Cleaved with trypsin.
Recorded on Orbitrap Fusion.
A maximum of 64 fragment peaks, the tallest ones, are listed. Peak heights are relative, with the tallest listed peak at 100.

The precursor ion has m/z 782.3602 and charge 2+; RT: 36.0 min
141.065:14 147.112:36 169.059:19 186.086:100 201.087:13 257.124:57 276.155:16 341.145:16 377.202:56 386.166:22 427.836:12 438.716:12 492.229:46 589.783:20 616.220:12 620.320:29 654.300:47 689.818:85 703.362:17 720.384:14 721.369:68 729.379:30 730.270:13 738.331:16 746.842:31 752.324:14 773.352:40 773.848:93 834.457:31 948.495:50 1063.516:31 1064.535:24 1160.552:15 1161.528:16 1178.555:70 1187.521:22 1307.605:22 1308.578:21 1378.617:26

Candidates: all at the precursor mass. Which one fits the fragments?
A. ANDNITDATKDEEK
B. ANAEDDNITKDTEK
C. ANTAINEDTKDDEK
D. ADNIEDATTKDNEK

Choose B, ANAEDDNITKDTEK.

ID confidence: confident
Peak labels: 147.112 y1 | 169.059 b2-NH3 | 186.086 b2 | 201.087 int. AE | 257.124 b3 | 276.155 y2 | 377.202 y3 | 386.166 b4 | 492.229 y4 | 589.783 y10 2+ | 616.220 b6 | 620.320 y5 | 654.300 y11 2+ | 689.818 y12 2+ | 703.362 y6-H2O | 721.369 y6 | 730.270 b7 | 738.331 y13-NH3 2+ | 746.842 y13 2+ | 773.352 p-H2O 2+ | 773.848 p-NH3 2+ | 834.457 y7 | 948.495 y8 | 1063.516 y9 | 1160.552 y10-H2O | 1161.528 y10-NH3 | 1178.555 y10 | 1187.521 b11 | 1307.605 y11 | 1378.617 y12